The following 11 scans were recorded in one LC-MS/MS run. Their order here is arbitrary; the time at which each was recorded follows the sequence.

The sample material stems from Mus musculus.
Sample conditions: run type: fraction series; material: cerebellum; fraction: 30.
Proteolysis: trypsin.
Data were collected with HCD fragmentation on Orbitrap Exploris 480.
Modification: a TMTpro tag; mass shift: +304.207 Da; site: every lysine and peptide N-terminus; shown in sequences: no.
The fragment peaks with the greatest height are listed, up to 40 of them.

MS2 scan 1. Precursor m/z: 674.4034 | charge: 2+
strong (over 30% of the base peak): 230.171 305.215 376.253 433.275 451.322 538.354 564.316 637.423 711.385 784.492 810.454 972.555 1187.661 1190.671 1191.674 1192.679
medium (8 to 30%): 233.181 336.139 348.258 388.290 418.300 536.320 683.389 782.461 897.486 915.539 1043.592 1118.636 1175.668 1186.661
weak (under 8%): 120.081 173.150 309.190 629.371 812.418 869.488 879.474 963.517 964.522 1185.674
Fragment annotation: 451.322: y1, 538.354: y2, 637.423: y3, 784.492: y4, 915.539: y5, 972.555: y6, 376.253: b1, 433.275: b2, 564.316: b3, 711.385: b4, 810.454: b5, 897.486: b6, 879.474: b6-H2O, 348.258: a1, 536.320: a3, 683.389: a4, 782.461: a5, 869.488: a6, 336.139: int(GMF), 120.081: F immonium, 305.215: intact tag
Top hit: AGMFVSK
Confidence: 0.99
Recorded at 84.9 min

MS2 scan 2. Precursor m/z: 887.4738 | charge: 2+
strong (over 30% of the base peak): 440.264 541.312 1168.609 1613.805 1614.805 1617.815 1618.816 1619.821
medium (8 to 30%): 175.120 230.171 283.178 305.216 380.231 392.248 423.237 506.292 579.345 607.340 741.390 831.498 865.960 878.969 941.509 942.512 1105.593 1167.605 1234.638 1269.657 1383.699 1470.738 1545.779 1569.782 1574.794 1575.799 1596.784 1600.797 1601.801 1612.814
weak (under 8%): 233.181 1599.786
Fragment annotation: 175.120: y1, 440.264: y4, 541.312: y5, 741.390: y7, 941.509: y9, 1167.605: y11, 392.248: b1, 506.292: b2, 607.340: b3, 423.237: y4-NH3, 579.345: a3, 305.216: intact tag
Top hit: SNTPESIAETPPAR
Confidence: 0.99
Recorded at 53.5 min

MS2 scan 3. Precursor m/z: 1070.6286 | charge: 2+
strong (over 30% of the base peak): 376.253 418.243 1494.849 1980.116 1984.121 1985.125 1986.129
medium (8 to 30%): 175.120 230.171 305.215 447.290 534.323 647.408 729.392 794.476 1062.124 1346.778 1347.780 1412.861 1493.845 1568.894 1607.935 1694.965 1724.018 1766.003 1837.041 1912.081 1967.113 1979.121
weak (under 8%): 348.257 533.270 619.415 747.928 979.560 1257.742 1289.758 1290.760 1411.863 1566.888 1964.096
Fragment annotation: 175.120: y1, 418.243: y4, 533.270: y5, 729.392: y7, 1289.758: y10, 1346.778: y11, 1493.845: y12, 376.253: b1, 447.290: b2, 534.323: b3, 647.408: b4, 794.476: b5, 979.560: b8, 1411.863: b9, 348.257: a1, 619.415: a4, 305.215: intact tag, 1290.760: y10 isotope, 1347.780: y11 isotope
Top hit: AASIFGGAKPVDTAAR
Confidence: 0.99
Recorded at 88.2 min

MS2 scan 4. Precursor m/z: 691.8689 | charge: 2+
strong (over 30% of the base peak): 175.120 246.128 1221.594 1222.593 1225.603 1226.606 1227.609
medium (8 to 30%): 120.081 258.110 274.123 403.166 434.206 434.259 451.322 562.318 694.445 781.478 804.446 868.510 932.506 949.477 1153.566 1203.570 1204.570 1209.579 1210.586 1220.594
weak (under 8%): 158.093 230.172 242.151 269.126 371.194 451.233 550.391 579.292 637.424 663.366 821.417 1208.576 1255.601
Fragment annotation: 175.120: y1, 451.233: y3, 579.292: y4, 821.417: y6, 949.477: y7, 434.259: b1, 562.318: b2, 804.446: b4, 932.506: b5, 158.093: y1-NH3, 434.206: y3-NH3, 663.366: a3, 371.194: int(QEL), 120.081: F immonium
Top hit: EQELQFER
Confidence: 0.99
Recorded at 58.5 min

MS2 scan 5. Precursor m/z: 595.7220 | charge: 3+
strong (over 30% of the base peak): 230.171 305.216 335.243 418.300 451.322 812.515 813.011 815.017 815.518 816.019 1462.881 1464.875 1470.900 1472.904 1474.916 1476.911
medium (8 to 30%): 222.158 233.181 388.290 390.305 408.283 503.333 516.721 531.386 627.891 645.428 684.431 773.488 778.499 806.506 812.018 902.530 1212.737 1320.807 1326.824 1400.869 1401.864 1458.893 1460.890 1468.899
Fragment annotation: 451.322: y1, 627.891: y5++, 684.431: y6++, 418.300: b1, 531.386: b2, 645.428: b3, 773.488: b4, 902.530: b5, 390.305: a1, 305.216: intact tag
Top hit: LLNQEKK
Confidence: 0.99
Recorded at 65.0 min

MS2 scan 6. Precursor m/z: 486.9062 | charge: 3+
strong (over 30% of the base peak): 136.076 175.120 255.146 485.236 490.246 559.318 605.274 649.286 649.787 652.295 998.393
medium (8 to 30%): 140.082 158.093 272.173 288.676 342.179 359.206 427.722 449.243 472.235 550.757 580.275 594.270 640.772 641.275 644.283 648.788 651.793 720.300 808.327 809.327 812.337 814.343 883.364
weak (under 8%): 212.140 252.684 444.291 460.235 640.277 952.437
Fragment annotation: 175.120: y1, 272.173: y2, 359.206: y3, 490.246: y4, 605.274: y5, 720.300: y6, 883.364: y7, 998.393: y8, 288.676: b2++, 427.722: b4++, 485.236: b5++, 550.757: b6++, 594.270: b7++, 158.093: y1-NH3, 255.146: y2-NH3, 342.179: y3-NH3, 472.235: y4-H2O, 559.318: b2-NH3, 952.437: b5-NH3, 136.076: Y immonium
Top hit: RDYDDMSPR
Confidence: 0.99
Recorded at 26.6 min

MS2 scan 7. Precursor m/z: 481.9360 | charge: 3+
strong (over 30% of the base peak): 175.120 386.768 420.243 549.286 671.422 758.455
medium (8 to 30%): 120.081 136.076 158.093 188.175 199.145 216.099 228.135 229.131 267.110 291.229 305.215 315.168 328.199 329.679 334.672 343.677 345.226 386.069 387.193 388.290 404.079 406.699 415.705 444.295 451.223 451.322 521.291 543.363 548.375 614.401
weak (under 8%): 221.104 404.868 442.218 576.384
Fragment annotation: 175.120: y1, 345.226: y3, 444.295: y4, 543.363: y5, 614.401: y6, 671.422: y7, 758.455: y8, 420.243: b1, 549.286: b2, 343.677: b3++, 387.193: b4++, 415.705: b5++, 451.223: b6++, 158.093: y1-NH3, 229.131: y2-NH3, 328.199: y3-NH3, 334.672: b3-H2O++, 406.699: b5-H2O++, 442.218: b6-H2O++, 521.291: a2, 199.145: int(VV), 216.099: int(SGA), 228.135: int(GAV), 267.110: int(EH), 315.168: int(SGAV), 305.215: intact tag
Top hit: DEHSGAVVVAR
Confidence: 0.99
Recorded at 28.0 min

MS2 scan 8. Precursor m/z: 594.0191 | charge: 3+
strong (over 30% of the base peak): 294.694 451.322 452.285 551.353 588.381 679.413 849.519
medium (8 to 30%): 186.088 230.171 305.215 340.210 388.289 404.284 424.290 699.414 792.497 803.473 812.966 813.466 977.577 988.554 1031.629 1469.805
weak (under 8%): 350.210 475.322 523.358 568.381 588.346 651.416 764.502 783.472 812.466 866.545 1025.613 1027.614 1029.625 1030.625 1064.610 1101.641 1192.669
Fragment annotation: 451.322: y1, 588.381: y2, 294.694: y2++, 803.473: y4, 988.554: y6, 1101.641: y7, 452.285: b1, 551.353: b2, 679.413: b3, 792.497: b4, 849.519: b5, 977.577: b6, 1064.610: b7, 1192.669: b8, 699.414: y3-NH3, 350.210: y3-NH3++, 424.290: a1, 523.358: a2, 651.416: a3, 764.502: a4, 588.346: precursor-NH3+++, 186.088: int(GQ), 305.215: intact tag
Top hit: FVQLGQSQHK
Confidence: 0.99
Recorded at 67.4 min

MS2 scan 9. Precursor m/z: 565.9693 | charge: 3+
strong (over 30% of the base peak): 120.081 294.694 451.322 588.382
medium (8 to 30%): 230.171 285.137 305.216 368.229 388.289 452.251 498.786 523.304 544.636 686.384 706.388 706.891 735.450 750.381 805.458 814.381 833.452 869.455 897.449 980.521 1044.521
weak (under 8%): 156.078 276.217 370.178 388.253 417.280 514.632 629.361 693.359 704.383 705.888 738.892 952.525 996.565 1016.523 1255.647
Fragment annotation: 451.322: y1, 588.382: y2, 294.694: y2++, 735.450: y3, 368.229: y3++, 996.565: y6, 498.786: y6++, 452.251: b1, 814.381: b5, 693.359: b4-CH4SO, 750.381: b5-CH4SO, 897.449: b6-CH4SO, 1044.521: b7-CH4SO, 544.636: precursor-CH4SO+++, 285.137: int(FH), 120.081: F immonium, 305.216: intact tag
Top hit: M[Oxidation]M[Oxidation]TGGFFHK
Confidence: 0.99
Recorded at 82.2 min

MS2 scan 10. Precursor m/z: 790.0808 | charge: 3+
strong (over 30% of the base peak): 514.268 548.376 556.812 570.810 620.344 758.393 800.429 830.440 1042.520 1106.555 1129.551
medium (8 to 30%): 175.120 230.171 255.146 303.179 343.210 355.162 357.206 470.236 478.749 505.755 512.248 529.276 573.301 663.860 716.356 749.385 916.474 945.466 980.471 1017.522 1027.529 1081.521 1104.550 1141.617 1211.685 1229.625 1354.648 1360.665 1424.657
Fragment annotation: 175.120: y1, 343.210: y3, 573.301: y5, 830.440: y8, 945.466: y9, 1042.520: y10, 1129.551: y11, 357.206: b3++, 478.749: b6++, 1027.529: b7, 514.268: b7++, 570.810: b8++, 620.344: b9++, 663.860: b10++, 255.146: y2-NH3, 470.236: b6-NH3++, 505.755: b7-NH3++
Top hit: HRDGGEALVSPDGTVTEAPR
Confidence: 0.99
Recorded at 52.6 min

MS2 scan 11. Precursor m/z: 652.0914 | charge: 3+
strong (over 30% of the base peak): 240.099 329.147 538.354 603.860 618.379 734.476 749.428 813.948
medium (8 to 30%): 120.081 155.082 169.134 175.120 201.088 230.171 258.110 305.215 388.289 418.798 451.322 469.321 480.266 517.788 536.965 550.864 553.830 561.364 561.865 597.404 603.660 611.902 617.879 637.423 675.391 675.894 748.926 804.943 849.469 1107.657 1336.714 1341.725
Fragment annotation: 451.322: y1, 538.354: y2, 637.423: y3, 734.476: y4, 418.798: b2++, 469.321: b3++, 561.364: b5++, 305.215: intact tag
Top hit: KVTPSVPVSK
Confidence: 0.99
Recorded at 76.0 min